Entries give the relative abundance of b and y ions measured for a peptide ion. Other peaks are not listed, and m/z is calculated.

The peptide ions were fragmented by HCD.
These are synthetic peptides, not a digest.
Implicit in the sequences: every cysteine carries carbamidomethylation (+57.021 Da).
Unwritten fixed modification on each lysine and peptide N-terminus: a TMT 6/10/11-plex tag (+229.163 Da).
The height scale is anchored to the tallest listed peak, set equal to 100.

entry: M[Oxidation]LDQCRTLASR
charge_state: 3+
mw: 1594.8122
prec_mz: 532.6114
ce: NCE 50
mass_to_charge: [175.119, 262.151, 333.188, 352.214, 377.206, 432.229, 446.272, 490.290, 496.259, 547.320, 553.772, 605.317, 610.314]
ab: [100, 23, 45, 6, 15, 4, 45, 4, 31, 58, 4, 2, 4]
label: ["y1+", "y2+", "y3+", "y6++", "b1+", "y7++", "y4+", "b2+", "y8++", "y5+", "y9++", "b3+", "y10++"]

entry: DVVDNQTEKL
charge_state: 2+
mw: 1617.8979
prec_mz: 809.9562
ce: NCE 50
mass_to_charge: [345.197, 444.266, 489.360, 543.334, 618.402, 658.361, 772.404]
ab: [100, 21, 4, 6, 1, 11, 3]
label: ["b1+", "b2+", "y2+", "b3+", "y3+", "b4+", "b5+"]

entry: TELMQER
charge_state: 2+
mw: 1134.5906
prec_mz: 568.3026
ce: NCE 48
mass_to_charge: [175.119, 304.162, 331.218, 432.220, 460.260, 563.261, 573.345, 676.345, 704.385, 805.387, 832.444]
ab: [82, 8, 20, 3, 100, 6, 54, 11, 12, 3, 2]
label: ["y1+", "y2+", "b1+", "y3+", "b2+", "y4+", "b3+", "y5+", "b4+", "y6+", "b5+"]

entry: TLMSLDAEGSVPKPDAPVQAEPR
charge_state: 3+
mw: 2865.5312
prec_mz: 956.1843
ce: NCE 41
mass_to_charge: [175.119, 272.172, 331.218, 444.302, 472.251, 575.342, 600.310, 662.374, 718.907, 767.433, 775.459, 796.431, 867.468, 890.485, 894.503, 961.523, 982.495, 1000.542, 1079.548, 1090.565, 1147.587, 1234.619, 1333.687, 1533.859]
ab: [47, 76, 50, 38, 4, 38, 4, 40, 3, 16, 9, 16, 100, 60, 6, 19, 6, 3, 32, 12, 10, 13, 4, 12]
label: ["y1+", "y2+", "b1+", "b2+", "y4+", "b3+", "y5+", "b4+", "y11++", "y12++", "b5+", "y7+", "y8+", "b6+", "b13++", "b7+", "y9+", "b15++", "y10+", "b8+", "b9+", "b10+", "b11+", "y12+"]